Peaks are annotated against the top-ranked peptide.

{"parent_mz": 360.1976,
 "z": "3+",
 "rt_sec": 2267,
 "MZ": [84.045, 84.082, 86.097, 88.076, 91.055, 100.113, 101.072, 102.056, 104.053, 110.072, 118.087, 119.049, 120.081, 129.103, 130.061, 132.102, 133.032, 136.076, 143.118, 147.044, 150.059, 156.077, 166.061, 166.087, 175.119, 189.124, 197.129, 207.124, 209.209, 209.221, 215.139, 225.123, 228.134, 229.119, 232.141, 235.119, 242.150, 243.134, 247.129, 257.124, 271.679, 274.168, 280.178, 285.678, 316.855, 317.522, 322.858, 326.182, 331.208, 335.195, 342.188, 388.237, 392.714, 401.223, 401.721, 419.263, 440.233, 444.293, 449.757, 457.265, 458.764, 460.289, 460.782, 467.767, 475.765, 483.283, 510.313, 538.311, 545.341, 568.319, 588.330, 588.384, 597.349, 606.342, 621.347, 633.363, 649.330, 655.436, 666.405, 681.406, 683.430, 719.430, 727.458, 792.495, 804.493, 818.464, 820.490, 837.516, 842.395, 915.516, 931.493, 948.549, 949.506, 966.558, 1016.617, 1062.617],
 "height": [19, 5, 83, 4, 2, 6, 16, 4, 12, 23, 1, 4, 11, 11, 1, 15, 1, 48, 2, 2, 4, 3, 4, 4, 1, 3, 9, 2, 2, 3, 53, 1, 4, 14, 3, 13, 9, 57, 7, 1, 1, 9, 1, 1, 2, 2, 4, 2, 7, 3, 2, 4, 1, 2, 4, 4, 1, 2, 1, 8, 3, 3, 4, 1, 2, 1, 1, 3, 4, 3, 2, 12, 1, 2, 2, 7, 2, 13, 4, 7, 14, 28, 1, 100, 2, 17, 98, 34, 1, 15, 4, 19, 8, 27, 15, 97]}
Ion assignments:
* 132.102 = y1 +L
* 189.124 = y2 +G
* 326.182 = y3 +H
* 568.319 = y5 +KN
* 681.406 = y6 +L
* 818.464 = y7 +H
* 915.516 = y8 +P
* 401.223 = y7-NH3++
* 247.129 = b4-H2O++
* 621.347 = b5-H2O
* 84.082 = K-NH3 immonium
* 86.097 = L/I immonium
* 110.072 = H immonium
* 136.076 = Y immonium
Proposed peptide: YPHLKNHGL
How sure: very high, 99%
Precursor mass error: -0.9 ppm
Bonds covered: 7 of 8
From protein: Nck-associated protein 1-like (NCKAP1L, P55160)
Protein positions: 587-595
Protein's organism: Homo sapiens
Neutral mass: 1077.571 Da

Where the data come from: The origin of the sample is Homo sapiens. The sample: material: lung tumor tissue; clinical group: non-small cell lung carcinoma; extract: MHC class I immunoprecipitation (W6/32), eluted peptides. The experiment did not involve protease digestion of the sample. The data come from orbitrap.